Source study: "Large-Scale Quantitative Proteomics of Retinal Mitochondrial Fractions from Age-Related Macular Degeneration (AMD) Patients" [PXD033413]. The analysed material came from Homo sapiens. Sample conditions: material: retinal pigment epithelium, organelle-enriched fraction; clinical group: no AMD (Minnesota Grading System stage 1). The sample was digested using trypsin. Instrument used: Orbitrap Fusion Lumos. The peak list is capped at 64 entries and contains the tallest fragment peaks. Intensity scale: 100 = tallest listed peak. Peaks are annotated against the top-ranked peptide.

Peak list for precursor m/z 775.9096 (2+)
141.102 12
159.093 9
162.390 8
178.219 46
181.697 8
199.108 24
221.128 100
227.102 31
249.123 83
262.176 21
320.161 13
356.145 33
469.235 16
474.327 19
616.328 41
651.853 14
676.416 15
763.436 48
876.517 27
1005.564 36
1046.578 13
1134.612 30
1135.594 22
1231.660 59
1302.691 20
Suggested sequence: no confident match